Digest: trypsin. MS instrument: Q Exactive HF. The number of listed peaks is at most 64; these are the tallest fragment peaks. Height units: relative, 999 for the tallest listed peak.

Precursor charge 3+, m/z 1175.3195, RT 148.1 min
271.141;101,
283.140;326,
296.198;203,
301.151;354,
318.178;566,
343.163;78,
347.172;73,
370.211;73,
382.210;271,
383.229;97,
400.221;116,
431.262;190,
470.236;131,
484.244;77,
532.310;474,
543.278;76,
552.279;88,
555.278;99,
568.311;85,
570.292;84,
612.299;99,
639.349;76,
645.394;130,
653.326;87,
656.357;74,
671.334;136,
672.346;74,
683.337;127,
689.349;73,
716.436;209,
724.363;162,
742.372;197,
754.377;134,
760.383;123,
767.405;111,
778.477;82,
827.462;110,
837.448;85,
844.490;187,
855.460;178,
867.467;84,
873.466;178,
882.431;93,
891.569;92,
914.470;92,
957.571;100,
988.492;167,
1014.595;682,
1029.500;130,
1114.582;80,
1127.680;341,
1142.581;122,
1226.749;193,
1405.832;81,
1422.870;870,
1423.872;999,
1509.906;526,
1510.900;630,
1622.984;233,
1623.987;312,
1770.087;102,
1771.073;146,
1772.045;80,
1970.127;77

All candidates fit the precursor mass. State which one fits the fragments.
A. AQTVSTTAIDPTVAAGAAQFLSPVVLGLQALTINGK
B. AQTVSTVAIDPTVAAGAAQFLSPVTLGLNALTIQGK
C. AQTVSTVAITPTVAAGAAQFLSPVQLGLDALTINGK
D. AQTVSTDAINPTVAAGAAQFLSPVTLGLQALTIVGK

It's A: AQTVSTTAIDPTVAAGAAQFLSPVVLGLQALTINGK. Matching the b and y ions to the spectrum gives 19 for A, 7 for B, 7 for C and 2 for D.

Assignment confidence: 99%
Matched peaks:
internal AAQ: 271.141
b3-H2O: 283.140
internal PVV: 296.198
b3: 301.151
y3: 318.178
internal AQF: 347.172
internal GLQA: 370.211
b4-H2O: 382.210
internal SPVV: 383.229
b4: 400.221
y4: 431.262
y5: 532.310
b6-H2O: 570.292
y6: 645.394
b7-H2O: 671.334
b7: 689.349
y7: 716.436
b8-H2O: 742.372
b8: 760.383
y8-NH3: 827.462
y8: 844.490
b9-H2O: 855.460
b9: 873.466
y9: 957.571
b10: 988.492
y10: 1014.595
y11: 1127.680
y12: 1226.749
y14-NH3: 1405.832
y14: 1422.870
y14 M+1: 1423.872
y15: 1509.906
y15 M+1: 1510.900
y16: 1622.984
y16 M+1: 1623.987